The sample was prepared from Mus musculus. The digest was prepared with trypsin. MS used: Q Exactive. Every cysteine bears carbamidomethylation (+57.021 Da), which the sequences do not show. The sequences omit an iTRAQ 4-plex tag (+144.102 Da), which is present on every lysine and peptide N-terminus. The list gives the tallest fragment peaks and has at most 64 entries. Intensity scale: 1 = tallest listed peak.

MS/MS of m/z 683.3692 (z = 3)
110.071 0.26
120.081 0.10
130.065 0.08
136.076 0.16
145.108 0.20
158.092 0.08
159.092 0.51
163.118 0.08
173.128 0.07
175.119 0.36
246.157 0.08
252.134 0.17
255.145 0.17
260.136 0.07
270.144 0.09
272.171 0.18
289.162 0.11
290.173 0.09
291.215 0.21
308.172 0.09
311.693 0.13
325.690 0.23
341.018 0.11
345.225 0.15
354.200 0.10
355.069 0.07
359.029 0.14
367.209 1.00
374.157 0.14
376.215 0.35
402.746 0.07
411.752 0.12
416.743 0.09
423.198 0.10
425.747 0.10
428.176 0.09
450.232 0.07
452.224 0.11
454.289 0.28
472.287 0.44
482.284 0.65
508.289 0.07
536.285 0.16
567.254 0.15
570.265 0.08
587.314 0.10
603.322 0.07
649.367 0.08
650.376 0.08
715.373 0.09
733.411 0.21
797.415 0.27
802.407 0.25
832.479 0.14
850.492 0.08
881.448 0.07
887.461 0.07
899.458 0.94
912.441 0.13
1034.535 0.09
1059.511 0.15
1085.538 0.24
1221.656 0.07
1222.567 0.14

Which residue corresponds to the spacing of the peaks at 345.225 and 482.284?
The match is histidine (H): gap 137.059, residue mass 137.059.

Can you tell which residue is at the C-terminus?
That is arginine (R).

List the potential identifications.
{"TVHPATVIWPSQDSLPR": "99%"}

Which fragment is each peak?
110.071 imm. H; 145.108 tag ion; 158.092 y1-NH3; 159.092 imm. W; 175.119 y1; 246.157 b1; 252.134 internal PAT-H2O; 255.145 y2-NH3; 270.144 internal PAT; 272.171 y2; 290.173 b4²⁺; 325.690 b5²⁺; 345.225 b2; 367.209 b6-H2O²⁺; 376.215 b6²⁺; 416.743 b7-H2O²⁺; 425.747 b7²⁺; 428.176 internal PSQD; 450.232 y8²⁺; 454.289 a3; 472.287 y4; 482.284 b3; 587.314 y5; 650.376 b5; 715.373 y6; 733.411 b6-H2O; 802.407 y7; 832.479 b7-H2O; 850.492 b7; 881.448 y8-H2O; 899.458 y8; 1085.538 y9

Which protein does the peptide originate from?
Spermatogenesis associated 31 subfamily E member 1 (Spata31e1, A0A1Y7VN40), residues 722 to 738.